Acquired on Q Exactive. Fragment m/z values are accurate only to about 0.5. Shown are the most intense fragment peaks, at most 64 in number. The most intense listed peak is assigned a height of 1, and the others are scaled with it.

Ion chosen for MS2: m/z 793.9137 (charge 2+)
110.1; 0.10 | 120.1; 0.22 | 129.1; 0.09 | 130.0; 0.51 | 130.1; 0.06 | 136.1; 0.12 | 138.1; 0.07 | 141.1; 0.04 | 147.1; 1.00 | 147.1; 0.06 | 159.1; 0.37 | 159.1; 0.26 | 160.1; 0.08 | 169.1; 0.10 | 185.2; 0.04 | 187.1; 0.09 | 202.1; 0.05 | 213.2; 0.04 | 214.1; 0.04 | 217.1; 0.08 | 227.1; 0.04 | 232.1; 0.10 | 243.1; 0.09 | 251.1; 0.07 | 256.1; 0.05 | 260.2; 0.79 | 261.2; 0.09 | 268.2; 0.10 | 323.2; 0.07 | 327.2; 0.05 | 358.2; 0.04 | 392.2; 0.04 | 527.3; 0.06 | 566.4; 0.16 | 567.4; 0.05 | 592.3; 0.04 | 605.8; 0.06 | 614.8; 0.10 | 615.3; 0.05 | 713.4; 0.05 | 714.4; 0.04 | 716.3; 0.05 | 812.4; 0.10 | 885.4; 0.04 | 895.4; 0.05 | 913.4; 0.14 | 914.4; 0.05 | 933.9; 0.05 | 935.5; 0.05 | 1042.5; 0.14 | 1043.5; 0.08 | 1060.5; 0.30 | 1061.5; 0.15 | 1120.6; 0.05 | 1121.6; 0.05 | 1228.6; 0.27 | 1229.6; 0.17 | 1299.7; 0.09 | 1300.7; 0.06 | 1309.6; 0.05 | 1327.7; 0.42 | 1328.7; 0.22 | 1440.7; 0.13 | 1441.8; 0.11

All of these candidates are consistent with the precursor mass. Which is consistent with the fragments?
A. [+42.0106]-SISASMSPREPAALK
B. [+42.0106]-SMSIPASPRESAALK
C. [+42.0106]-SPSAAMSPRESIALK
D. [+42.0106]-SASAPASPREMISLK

[+42.0106]-SASAPASPREMISLK (D).

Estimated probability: 0.99
Ion assignments: 147.1 -> y1; 260.2 -> y2; 1060.5 -> y9; 566.4 -> y10^2+; 1228.6 -> y11; 614.8 -> y11^2+; 1299.7 -> y12; 130.0 -> b1; 527.3 -> b6; 1327.7 -> b13; 129.1 -> y1-18; 243.1 -> y2-17; 1042.5 -> y9-18; 605.8 -> y11-18^2+; 1309.6 -> b13-18; 1440.7 -> b14 or y14-17; 1061.5 -> y9 13C; 1229.6 -> y11 13C; 1300.7 -> y12 13C; 1328.7 -> b13 13C